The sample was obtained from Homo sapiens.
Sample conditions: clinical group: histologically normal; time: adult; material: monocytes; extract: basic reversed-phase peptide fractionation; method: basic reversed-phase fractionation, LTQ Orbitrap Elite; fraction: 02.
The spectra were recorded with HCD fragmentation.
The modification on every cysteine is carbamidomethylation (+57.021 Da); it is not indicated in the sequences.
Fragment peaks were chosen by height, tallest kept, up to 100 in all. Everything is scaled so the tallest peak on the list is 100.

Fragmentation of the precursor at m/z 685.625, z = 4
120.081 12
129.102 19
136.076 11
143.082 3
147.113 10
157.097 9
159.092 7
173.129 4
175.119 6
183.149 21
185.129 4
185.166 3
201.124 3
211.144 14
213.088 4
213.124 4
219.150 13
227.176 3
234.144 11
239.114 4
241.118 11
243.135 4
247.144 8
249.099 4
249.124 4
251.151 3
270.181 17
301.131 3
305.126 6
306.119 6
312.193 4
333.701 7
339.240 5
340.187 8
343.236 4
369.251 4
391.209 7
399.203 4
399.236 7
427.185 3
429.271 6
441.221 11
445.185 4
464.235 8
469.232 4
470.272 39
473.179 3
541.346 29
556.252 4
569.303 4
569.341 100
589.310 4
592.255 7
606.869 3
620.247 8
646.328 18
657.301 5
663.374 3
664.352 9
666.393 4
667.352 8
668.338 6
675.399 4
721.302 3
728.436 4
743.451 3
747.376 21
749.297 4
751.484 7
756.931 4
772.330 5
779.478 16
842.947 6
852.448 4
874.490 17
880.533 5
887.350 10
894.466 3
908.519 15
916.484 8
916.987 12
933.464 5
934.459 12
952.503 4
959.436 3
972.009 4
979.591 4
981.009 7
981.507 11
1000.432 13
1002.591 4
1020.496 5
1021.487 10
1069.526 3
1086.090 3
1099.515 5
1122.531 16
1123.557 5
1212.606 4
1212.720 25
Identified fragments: 569.34 (b5) | 470.27 (b4) | 541.35 (a5) | 1212.72 (y11) | 183.15 (PL-CO internal) | 129.10 (y1-H2O) | 874.49 (y8) | 779.48 (b7) | 908.52 (b8) | 211.14 (PL internal) | 120.08 (immonium F) | 916.99 (y16++ M+1) | 234.14 (y2) | 981.51 (y17++ M+1) | 136.08 (immonium Y) | 147.11 (y1) | 664.35 (y6) | 464.24 (y4) | 916.48 (y16++) | 340.19 (PLE internal) | 333.70 (b6++) | 751.48 (a7) | 399.24 (b3) | 981.01 (y17++) | 842.95 (y15++) | 339.24 (PLK internal) | 756.93 (y13++) | 243.14 (LE internal) | 312.19 (PIT internal) | 173.13 (TV-CO internal) | 675.40 (y12++) | 1002.59 (y9) | 972.01 (y17-H2O++) | 666.39 (b6) | 201.12 (TV internal) | 606.87 (y11++) | 301.13 (YH internal) | 473.18 (GDYH internal)
Ranked matches: {"RLEAVPLEFGDYHPLKPITVTESK": "firm"}
Theoretical neutral mass: 2738.4643 Da | Matched intensity: 55% | Bonds covered: 16 of 23 | Protein: VPS35 endosomal protein-sorting factor-like (VPS35L, Q7Z3J2) | Protein positions: 21-44 | Species: Homo sapiens | Measured neutral mass: 2738.471 Da